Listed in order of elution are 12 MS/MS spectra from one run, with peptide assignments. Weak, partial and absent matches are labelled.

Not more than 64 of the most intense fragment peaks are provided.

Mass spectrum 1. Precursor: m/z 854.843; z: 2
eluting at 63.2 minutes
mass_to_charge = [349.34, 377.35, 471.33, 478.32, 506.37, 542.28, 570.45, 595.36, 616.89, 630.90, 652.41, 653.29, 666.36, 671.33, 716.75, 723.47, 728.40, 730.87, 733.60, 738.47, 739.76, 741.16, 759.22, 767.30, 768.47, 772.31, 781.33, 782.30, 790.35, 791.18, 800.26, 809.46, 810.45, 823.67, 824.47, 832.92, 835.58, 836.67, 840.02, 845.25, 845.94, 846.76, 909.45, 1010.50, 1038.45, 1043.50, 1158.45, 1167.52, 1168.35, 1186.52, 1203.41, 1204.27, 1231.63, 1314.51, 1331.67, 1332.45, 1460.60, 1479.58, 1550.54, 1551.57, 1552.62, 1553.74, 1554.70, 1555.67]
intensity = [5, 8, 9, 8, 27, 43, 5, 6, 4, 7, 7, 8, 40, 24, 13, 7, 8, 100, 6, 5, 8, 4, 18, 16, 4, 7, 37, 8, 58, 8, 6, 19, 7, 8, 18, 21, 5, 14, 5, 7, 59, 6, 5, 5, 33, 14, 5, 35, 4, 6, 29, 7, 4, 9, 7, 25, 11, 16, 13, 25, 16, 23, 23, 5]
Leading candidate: (tmt)-FEC(cam)GEGEEAAETE plus a sodium ion in place of a proton (+21.982 Da), site not determined
Posterior probability: 90%
Next best: none found
Organism: Homo sapiens
Ions assigned:
m/z 471.33: y4
m/z 542.28: y5
m/z 671.33: y6
m/z 800.26: y7
m/z 1043.50: y10
m/z 1203.41: y11
m/z 1332.45: y12
m/z 377.35: b1
m/z 506.37: b2
m/z 666.36: b3
m/z 723.47: b4
m/z 909.45: b6
m/z 1038.45: b7
m/z 1167.52: b8
m/z 1460.60: b11
m/z 653.29: y6-H2O
m/z 1314.51: y12-H2O
m/z 349.34: a1
m/z 478.32: a2
m/z 824.47: a5
m/z 1010.50: a7
m/z 845.94: p-H2O^2+
m/z 1168.35: b8 13C
m/z 1204.27: y11 13C

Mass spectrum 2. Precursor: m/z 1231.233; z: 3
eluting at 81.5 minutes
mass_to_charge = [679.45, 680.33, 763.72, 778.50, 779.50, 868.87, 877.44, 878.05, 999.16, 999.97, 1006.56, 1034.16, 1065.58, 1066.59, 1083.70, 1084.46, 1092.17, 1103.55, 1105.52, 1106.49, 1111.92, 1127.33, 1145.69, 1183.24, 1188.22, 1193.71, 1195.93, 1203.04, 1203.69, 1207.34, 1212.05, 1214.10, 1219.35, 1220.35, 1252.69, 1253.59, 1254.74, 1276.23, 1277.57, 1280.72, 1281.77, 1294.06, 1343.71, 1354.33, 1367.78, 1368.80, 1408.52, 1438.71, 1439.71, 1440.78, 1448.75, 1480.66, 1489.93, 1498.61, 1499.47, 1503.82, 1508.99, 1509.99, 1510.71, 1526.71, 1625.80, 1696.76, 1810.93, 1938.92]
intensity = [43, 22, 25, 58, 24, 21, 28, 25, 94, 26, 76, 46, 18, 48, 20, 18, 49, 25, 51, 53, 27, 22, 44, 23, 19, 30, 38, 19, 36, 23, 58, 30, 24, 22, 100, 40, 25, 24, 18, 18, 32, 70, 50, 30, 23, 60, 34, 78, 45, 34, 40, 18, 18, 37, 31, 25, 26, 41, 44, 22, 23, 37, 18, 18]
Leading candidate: (tmt)-TTSEDNEVFGEADANQNNGTSSQDTAVTDSK(tmt) at M+1
Posterior probability: 70%
Next best: (tmt)-TTSEDNEVFGEADANQNN(deam)GTSSQDTAVTDSK(tmt) (confidence 10%)
Ions assigned for the leading candidate:
m/z 679.45: y4
m/z 778.50: y5
m/z 1065.58: y8
m/z 1193.71: y9
m/z 1280.72: y10
m/z 1367.78: y11
m/z 763.72: y13^2+
m/z 1034.16: y18^2+
m/z 1127.33: y20^2+
m/z 1294.06: y23^2+
m/z 1006.56: b7
m/z 1105.52: b8
m/z 1252.69: b9
m/z 1438.71: b11
m/z 1083.70: b18^2+
m/z 1111.92: b19^2+
m/z 877.44: b6 or y15^2+
m/z 680.33: y4 13C
m/z 779.50: y5 13C
m/z 1253.59: b9 13C
m/z 1439.71: b11 13C

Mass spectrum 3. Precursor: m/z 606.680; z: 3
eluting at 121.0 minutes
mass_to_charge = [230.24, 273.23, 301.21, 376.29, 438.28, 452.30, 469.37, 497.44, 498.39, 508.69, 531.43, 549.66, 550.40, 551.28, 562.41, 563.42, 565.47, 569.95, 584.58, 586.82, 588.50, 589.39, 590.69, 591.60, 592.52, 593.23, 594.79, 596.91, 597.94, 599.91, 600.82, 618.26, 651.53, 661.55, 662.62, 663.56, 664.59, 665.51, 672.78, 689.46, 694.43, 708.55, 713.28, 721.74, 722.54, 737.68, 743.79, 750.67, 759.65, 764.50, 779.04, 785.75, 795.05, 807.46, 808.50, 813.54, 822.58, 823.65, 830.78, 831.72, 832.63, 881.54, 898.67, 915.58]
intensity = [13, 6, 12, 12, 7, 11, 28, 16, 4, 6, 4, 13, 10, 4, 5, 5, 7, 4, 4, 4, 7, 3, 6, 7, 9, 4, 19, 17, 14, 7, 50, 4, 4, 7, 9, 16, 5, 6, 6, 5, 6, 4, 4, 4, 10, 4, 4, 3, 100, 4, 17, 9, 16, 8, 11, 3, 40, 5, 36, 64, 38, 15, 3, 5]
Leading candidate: (tmt)-APVPASELLASGVLSR plus a sodium ion in place of a proton (+21.982 Da), site not determined
Posterior probability: 90%
Next best: none found
Organism: Homo sapiens
Ions assigned:
m/z 531.43: y5
m/z 689.46: y7
m/z 915.58: y9
m/z 661.55: y13^2+
m/z 759.65: y15^2+
m/z 301.21: b1
m/z 497.44: b3
m/z 665.51: b5
m/z 722.54: b13^2+
m/z 779.04: b14^2+
m/z 822.58: b15^2+
m/z 273.23: a1
m/z 469.37: a3
m/z 498.39: b3 13C

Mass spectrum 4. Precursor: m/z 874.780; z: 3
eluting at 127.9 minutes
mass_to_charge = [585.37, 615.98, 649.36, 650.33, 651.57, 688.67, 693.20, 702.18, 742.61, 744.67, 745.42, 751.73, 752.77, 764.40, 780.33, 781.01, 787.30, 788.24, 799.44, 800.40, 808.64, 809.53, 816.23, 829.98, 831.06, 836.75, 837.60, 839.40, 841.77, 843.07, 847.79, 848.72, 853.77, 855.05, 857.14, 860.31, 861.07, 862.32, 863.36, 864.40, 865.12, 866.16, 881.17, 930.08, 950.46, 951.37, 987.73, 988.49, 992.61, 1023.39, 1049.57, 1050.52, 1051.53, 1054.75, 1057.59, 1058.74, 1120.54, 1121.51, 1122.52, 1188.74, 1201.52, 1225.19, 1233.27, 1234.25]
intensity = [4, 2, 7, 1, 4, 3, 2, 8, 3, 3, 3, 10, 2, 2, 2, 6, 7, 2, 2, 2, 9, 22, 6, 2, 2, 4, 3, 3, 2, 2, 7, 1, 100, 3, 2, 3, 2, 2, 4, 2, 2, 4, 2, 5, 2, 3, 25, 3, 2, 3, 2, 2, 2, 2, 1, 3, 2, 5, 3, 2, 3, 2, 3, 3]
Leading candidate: unassigned

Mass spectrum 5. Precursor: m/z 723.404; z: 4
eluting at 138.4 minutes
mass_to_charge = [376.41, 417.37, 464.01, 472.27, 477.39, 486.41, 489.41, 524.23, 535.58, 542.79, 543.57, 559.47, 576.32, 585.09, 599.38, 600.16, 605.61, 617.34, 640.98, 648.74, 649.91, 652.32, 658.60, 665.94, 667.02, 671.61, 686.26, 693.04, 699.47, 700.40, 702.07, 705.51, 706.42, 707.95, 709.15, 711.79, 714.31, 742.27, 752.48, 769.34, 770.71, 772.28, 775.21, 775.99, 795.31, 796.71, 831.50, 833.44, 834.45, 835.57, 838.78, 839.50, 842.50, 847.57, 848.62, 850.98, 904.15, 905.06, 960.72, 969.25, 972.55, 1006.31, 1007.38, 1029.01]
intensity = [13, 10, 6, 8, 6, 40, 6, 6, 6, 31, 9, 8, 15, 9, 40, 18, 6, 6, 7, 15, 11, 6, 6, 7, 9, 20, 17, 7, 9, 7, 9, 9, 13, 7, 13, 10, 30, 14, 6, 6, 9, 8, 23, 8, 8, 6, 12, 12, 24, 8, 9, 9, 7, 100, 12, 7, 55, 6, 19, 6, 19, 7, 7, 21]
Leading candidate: (tmt)-TVEFQHIIPISAVTGEGIEELK(tmt) + a sodium ion in place of a proton (+21.982 Da) (site open)
Posterior probability: 40%
Next best: none found
Ions assigned:
m/z 376.41: y1
m/z 489.41: y2
m/z 742.27: y12^2+
m/z 847.57: y14^2+
m/z 904.15: y15^2+
m/z 960.72: y16^2+
m/z 1029.01: y17^2+
m/z 559.47: b3
m/z 706.42: b4
m/z 834.45: b5
m/z 486.41: b6^2+
m/z 542.79: b7^2+
m/z 599.38: b8^2+
m/z 833.44: b13^2+
m/z 472.27: y2-NH3
m/z 842.50: y5-H2O
m/z 835.57: b5 13C

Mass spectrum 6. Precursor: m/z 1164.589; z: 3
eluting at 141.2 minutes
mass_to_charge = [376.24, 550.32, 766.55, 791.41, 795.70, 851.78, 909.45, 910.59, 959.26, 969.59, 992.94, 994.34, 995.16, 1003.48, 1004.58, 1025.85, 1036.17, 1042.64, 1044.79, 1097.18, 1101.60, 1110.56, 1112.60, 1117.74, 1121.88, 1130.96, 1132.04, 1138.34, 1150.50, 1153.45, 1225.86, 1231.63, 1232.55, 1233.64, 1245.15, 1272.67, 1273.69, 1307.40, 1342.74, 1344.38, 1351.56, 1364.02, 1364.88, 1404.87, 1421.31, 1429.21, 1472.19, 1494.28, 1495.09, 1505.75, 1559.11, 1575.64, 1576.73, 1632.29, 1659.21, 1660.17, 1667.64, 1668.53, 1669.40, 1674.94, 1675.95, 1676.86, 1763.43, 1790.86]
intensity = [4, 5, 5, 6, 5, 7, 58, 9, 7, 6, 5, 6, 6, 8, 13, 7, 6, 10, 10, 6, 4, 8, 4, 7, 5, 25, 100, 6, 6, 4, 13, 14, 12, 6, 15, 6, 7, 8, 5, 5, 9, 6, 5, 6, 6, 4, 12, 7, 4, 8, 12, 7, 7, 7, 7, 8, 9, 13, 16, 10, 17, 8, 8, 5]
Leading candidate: (tmt)-C(cam)C(cam)PGSPDIDK(tmt)LDVATMTEYLNFEK(tmt) at M+1
Posterior probability: 85%
Next best: (tmt)-C(cam)C(cam)PGSPDIDK(tmt)LDVATMTEYLN(deam)FEK(tmt) (confidence 15%)
A deamidated peptide is hard to tell from a heavier isotope of the unmodified one.
Chemical formula: C144[13C]12H247N32[15N]3O48S3
Bonds covered: 11 of 23
Organism: Homo sapiens
Stretches of unproven order: C1-C2, P3-S5, P6-D7, I8-D9, K10-D12, V13-A14, T17-E18, Y19-L20, N21-E23
Ions assigned for the leading candidate:
m/z 376.24: y1
m/z 766.55: y4
m/z 1042.64: y6
m/z 1272.67: y8
m/z 1674.94: y12
m/z 1130.96: y15^2+
m/z 1245.15: y17^2+
m/z 550.32: b2
m/z 791.41: b5
m/z 1003.48: b7
m/z 1231.63: b9
m/z 909.45: b12^2+
m/z 994.34: b14^2+
m/z 1044.79: b15^2+
m/z 1232.55: b9 13C

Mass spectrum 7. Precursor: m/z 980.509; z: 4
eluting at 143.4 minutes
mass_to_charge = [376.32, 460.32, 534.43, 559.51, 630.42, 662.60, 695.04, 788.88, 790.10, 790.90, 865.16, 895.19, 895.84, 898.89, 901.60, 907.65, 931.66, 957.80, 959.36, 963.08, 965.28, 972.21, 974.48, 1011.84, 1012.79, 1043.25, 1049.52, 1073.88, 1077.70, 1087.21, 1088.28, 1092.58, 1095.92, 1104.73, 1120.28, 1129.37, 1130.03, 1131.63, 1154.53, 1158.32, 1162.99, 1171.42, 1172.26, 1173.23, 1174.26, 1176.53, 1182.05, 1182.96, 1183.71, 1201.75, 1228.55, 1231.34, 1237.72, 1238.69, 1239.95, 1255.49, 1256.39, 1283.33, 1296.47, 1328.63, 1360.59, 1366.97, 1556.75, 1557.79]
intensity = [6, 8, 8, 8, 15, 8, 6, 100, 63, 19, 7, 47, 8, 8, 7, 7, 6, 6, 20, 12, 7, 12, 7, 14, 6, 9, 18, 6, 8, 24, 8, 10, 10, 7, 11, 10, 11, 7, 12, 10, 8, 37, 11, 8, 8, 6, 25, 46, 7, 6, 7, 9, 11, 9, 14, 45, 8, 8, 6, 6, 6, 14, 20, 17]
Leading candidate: no reliable match

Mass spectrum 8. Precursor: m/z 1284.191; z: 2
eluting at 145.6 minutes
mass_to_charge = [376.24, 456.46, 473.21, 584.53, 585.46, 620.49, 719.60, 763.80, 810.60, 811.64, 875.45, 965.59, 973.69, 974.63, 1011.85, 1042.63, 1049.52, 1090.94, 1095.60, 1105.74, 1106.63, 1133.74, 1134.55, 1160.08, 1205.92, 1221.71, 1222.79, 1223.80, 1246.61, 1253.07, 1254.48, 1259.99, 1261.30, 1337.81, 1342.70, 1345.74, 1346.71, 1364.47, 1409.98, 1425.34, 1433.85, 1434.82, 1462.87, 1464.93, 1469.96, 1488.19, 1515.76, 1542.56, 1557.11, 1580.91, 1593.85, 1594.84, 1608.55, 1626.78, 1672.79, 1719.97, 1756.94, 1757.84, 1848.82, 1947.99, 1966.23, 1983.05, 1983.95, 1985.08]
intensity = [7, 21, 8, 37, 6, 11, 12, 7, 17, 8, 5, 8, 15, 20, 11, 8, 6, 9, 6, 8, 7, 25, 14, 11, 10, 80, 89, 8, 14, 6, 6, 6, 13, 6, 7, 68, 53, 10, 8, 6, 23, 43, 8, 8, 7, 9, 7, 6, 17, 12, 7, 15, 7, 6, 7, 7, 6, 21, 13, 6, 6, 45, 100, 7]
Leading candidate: (tmt)-LLQ(deam)PEYC(cam)PDPLYEVMLK(tmt)
Posterior probability: 50%
Next best: (tmt)-LLQPEYC(cam)PDPLYEVMLK(tmt) at M+1 (confidence 40%)
A deamidated peptide is hard to tell from a heavier isotope of the unmodified one.
Organism: Homo sapiens
Ions assigned for the leading candidate:
m/z 376.24: y1
m/z 620.49: y3
m/z 719.60: y4
m/z 1011.85: y6
m/z 1221.71: y8
m/z 1433.85: y10
m/z 1593.85: y11
m/z 1756.94: y12
m/z 1983.05: y14
m/z 456.46: b2
m/z 974.63: b6
m/z 1557.11: b11
m/z 1719.97: b12
m/z 1848.82: b13
m/z 1947.99: b14
m/z 1966.23: y14-NH3

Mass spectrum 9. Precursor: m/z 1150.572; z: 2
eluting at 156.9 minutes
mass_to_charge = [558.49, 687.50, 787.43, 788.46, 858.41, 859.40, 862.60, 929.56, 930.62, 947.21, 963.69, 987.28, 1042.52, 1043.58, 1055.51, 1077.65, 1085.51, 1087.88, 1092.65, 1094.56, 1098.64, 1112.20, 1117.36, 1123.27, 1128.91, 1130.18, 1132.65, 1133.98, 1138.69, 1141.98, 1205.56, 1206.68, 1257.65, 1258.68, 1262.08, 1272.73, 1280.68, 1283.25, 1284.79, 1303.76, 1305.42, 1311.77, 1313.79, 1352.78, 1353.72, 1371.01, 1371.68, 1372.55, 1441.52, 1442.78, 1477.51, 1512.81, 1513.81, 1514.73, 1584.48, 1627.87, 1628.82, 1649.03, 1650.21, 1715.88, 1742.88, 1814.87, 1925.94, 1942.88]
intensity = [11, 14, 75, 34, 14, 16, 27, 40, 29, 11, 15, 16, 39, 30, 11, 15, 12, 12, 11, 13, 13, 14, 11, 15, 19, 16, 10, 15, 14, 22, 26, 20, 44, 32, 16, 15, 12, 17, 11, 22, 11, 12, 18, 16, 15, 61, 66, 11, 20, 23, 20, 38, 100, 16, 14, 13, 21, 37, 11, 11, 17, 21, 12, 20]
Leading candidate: (tmt)-QQWDAAIYFMEEALQAR at M+1
Posterior probability: 99%
Next best: none found
Chemical formula: C101[13C]4H156N25[15N]O30S
Bonds covered: 10 of 16
Organism: Homo sapiens
Stretches of unproven order: Q1-W3, M10-E11, A13-L14, Q15-R17
Ions assigned:
m/z 558.49: y5
m/z 687.50: y6
m/z 1094.56: y9
m/z 1257.65: y10
m/z 1371.01: y11
m/z 1441.52: y12
m/z 1512.81: y13
m/z 1627.87: y14
m/z 787.43: b4
m/z 858.41: b5
m/z 929.56: b6
m/z 1042.52: b7
m/z 1205.56: b8
m/z 1352.78: b9
m/z 1925.94: b14
m/z 788.46: b4 13C
m/z 930.62: b6 13C
m/z 1043.58: b7 13C
m/z 1206.68: b8 13C
m/z 1258.68: y10 13C
m/z 1353.72: b9 13C

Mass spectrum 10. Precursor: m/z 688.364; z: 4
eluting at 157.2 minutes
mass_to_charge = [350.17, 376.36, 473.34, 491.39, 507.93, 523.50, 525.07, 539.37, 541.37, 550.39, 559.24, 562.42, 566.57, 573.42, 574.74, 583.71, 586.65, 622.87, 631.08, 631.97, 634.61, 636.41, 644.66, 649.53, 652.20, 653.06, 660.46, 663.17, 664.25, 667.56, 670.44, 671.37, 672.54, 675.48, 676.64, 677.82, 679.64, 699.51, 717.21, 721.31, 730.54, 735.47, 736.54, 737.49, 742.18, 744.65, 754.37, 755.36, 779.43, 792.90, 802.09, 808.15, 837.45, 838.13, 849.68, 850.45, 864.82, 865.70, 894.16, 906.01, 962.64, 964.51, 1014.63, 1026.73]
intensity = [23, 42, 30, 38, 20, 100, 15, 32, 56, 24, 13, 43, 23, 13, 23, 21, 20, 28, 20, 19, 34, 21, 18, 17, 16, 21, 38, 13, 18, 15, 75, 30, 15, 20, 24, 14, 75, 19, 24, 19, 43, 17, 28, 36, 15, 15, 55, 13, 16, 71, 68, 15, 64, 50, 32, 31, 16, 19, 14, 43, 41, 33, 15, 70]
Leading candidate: none found

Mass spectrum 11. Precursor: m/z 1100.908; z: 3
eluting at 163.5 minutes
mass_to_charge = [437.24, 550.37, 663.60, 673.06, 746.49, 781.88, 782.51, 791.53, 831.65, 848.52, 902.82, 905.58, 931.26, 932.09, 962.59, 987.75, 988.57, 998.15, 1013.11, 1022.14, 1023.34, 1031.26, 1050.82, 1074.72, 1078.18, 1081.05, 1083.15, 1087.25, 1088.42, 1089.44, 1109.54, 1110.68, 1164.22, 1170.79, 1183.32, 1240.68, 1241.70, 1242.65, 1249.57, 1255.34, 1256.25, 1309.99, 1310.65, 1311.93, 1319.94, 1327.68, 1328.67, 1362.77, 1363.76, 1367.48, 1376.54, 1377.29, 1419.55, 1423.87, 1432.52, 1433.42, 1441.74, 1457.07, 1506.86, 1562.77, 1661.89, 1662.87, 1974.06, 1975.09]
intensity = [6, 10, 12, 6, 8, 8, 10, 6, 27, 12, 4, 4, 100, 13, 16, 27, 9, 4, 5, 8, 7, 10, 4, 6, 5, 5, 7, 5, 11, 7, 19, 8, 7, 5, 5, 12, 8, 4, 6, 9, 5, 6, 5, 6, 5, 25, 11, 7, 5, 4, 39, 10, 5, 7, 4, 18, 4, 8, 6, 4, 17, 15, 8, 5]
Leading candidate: (tmt)-GIGTVTFEQSIEAVQAISMFNGQLLFDR
Posterior probability: 99%
Next best: none found
Chemical formula: C145[13C]4H235N36[15N]O45S
Bonds covered: 14 of 27
Organism: Homo sapiens
Stretches of unproven order: G1-S10, E12-A13, Q15-A16, F26-R28
Ions assigned:
m/z 437.24: y3
m/z 550.37: y4
m/z 663.60: y5
m/z 791.53: y6
m/z 848.52: y7
m/z 962.59: y8
m/z 1109.54: y9
m/z 1240.68: y10
m/z 1327.68: y11
m/z 1249.57: b10
m/z 1362.77: b11
m/z 1562.77: b13
m/z 1661.89: b14
m/z 831.65: b14^2+
m/z 931.26: b16^2+
m/z 1974.06: b17
m/z 987.75: b17^2+
m/z 1031.26: b18^2+
m/z 1319.94: b23^2+
m/z 1376.54: b24^2+
m/z 1022.14: b18-H2O^2+
m/z 1367.48: b24-H2O^2+
m/z 1110.68: y9 13C
m/z 1241.70: y10 13C
m/z 1328.67: y11 13C
m/z 1363.76: b11 13C
m/z 1662.87: b14 13C
m/z 1975.09: b17 13C

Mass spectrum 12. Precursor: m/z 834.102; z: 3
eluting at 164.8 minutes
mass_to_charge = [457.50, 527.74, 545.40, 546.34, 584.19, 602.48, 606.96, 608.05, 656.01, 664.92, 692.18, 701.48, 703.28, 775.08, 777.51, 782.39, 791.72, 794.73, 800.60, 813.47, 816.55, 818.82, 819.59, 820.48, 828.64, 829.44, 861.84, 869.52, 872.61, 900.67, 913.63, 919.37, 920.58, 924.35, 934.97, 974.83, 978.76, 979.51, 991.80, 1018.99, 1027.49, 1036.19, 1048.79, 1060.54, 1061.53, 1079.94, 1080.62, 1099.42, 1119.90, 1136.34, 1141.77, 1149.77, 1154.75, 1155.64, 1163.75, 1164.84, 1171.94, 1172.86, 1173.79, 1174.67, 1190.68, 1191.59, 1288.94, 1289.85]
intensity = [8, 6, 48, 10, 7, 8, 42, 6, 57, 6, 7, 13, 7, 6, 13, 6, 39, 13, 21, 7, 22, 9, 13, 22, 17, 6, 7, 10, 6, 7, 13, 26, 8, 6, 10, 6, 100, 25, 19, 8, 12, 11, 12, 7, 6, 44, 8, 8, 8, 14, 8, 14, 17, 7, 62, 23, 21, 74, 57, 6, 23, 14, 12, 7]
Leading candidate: (tmt)-ISDGVVLFIDAAEGVMLNTER and a sodium ion in place of a proton (+21.982 Da), position not fixed by the fragments
Posterior probability: 90%
Next best: none found
Organism: Homo sapiens
Ions assigned:
m/z 1190.68: y11
m/z 794.73: y14^2+
m/z 900.67: y16^2+
m/z 978.76: y18^2+
m/z 1036.19: y19^2+
m/z 1079.94: y20^2+
m/z 545.40: b3
m/z 602.48: b4
m/z 701.48: b5
m/z 800.60: b6
m/z 913.63: b7
m/z 656.01: b10^2+
m/z 791.72: b13^2+
m/z 869.52: b15^2+
m/z 934.97: b16^2+
m/z 991.80: b17^2+
m/z 1048.79: b18^2+
m/z 1099.42: b19^2+
m/z 1163.75: b20^2+
m/z 1154.75: b20-H2O^2+
m/z 546.34: b3 13C
m/z 1191.59: y11 13C

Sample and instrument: Sample origin: Homo sapiens. The sample was digested using trypsin. These are CID spectra acquired on Orbitrap Fusion Lumos. Fragments were measured at unit resolution, so match them within 0.5 m/z.